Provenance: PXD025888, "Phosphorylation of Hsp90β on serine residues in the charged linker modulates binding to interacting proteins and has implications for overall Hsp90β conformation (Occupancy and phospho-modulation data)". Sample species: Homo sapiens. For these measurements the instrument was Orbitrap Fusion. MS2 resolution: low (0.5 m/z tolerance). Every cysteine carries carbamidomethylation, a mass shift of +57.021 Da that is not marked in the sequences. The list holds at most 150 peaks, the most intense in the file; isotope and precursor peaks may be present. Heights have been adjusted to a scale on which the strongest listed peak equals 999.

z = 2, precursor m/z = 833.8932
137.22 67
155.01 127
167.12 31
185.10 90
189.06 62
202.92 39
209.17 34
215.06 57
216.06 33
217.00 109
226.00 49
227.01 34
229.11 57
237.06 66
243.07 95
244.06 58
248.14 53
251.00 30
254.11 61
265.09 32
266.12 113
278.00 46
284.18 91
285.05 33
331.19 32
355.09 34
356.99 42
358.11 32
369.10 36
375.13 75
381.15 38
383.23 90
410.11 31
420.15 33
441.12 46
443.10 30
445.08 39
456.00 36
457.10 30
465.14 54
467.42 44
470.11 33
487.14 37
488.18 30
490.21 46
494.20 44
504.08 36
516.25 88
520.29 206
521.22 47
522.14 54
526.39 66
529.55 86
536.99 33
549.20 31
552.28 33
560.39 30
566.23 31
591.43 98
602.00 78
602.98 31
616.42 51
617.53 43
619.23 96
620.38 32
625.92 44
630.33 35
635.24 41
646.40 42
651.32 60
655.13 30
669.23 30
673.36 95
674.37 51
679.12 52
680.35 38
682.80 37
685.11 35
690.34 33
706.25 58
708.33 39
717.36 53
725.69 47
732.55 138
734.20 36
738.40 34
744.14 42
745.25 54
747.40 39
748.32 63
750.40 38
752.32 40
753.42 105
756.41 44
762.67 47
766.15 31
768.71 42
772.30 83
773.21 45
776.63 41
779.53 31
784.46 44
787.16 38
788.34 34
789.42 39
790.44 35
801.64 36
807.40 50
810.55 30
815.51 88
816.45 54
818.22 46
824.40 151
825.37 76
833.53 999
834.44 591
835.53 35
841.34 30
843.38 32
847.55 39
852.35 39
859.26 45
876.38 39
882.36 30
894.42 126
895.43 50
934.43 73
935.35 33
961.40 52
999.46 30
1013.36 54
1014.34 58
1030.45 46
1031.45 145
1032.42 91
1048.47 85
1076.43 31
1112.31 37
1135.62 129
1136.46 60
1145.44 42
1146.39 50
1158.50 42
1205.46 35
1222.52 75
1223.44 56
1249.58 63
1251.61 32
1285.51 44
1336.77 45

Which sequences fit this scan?
SENNSSNSDIVHVEK[Label:13C(6)15N(2)], probability 99%

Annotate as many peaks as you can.
155.01  y1
189.06  a2
217.00  b2
284.18  y2
331.19  b3
383.23  y3
445.08  b4
520.29  y4
521.22  y4 13C
619.23  b6 or y5
732.55  y6
847.55  y7
934.43  y8
1031.45  b10-NH3 or y9-NH3
1048.47  y9
1135.62  y10
1136.46  y10 13C
1222.52  y11
1223.44  y11 13C
1336.77  y12